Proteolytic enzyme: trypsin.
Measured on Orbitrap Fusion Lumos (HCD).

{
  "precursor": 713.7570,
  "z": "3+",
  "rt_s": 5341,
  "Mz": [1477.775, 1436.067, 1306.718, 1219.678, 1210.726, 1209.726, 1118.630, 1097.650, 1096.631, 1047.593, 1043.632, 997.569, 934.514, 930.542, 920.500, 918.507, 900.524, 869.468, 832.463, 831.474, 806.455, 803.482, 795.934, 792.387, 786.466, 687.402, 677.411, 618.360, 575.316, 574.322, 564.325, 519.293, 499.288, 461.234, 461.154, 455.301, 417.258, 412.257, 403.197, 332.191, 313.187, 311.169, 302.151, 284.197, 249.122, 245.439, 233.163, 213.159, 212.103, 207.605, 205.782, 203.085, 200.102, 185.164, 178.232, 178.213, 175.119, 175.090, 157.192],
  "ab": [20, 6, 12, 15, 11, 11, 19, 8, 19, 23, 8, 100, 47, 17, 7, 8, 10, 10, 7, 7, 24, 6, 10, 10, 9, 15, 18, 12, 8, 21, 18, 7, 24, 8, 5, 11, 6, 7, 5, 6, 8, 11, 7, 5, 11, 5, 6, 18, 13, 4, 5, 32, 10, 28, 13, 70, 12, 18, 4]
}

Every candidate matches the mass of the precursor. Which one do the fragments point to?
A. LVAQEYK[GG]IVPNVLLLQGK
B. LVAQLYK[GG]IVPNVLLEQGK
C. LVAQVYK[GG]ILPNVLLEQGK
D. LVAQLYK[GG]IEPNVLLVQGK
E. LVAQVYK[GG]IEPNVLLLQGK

Answer: B, LVAQLYK[GG]IVPNVLLEQGK. How many b and y ions does each candidate match? 4 for A, 16 for B, 12 for C, 8 for D and 4 for E.

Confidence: secure, 99%
Assignments:
y9 997.569
a2 185.164
y9^2 499.288
y5 574.322
y10 1096.631
b11^2 677.411
b2 213.159
b7 930.542
y6 687.402
internal YK[GG]IV 618.360
internal VPN 311.169
y11+i 1210.726
internal K[GG]IV 455.301
y11 1209.726
y8 900.524
y7 786.466
internal AQL 313.187
y4 461.234
b8 1043.632
internal LYK[GG] 519.293
b4 412.257
y3 332.191
b3 284.197